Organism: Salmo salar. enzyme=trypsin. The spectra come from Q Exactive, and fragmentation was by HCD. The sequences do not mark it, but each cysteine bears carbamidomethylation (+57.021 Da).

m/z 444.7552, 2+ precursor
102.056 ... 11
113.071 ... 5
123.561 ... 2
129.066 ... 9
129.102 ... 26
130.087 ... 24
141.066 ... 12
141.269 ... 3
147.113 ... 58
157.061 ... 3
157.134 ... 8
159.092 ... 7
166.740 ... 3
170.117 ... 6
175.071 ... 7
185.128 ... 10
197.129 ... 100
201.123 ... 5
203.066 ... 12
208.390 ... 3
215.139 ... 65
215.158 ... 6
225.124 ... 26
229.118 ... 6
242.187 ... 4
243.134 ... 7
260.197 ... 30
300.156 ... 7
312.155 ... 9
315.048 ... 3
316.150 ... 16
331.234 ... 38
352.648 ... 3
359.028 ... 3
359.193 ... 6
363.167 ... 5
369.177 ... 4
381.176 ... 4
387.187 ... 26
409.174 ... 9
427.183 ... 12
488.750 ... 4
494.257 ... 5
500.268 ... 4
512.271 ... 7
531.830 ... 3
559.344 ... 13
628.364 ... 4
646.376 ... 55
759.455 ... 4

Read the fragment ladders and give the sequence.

Neutral precursor mass: 887.496 Da, from m/z 444.7552 at charge 2+.

Take water plus a proton (19.018) as the start and read the y series from the C-terminus:
y1 147.113: +128.095 = K
y2 260.197: +113.084 = L/I
y3 331.234: +71.037 = A
y5 559.344: +228.110 = possibly D + L/I, or E + V, or M + P (order not shown)
y6 646.376: +87.032 = S
y7 759.455: +113.079 = L/I
Last y -> MH+ (whole peptide): 129.05 = E

Result: ELS(228.110 Da)ALK, incomplete where a mass is shown. Read L as L or I.

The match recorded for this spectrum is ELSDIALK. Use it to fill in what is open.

228.110 Da is DI, whose residues add up to 228.111.
Its calculated mass is 887.496 Da, and the precursor gives 887.496.

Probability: 0.99
Annotated peaks:
- 102.056: a1
- 129.102: y1-H2O
- 130.087: y1-NH3
- 147.113: y1
- 157.134: int(IA-CO)
- 175.071: int(SD-CO)
- 185.128: int(IA)
- 201.123: int(LS)
- 203.066: int(SD)
- 215.139: a2
- 225.124: b2-H2O
- 229.118: int(DI)
- 242.187: y2-H2O
- 243.134: b2
- 260.197: y2
- 300.156: int(DIA)
- 312.155: b3-H2O
- 316.150: int(LSD)
- 331.234: y3
- 387.187: int(SDIA)
- 427.183: b4-H2O
- 559.344: y5
- 628.364: y6-H2O
- 646.376: y6
- 759.455: y7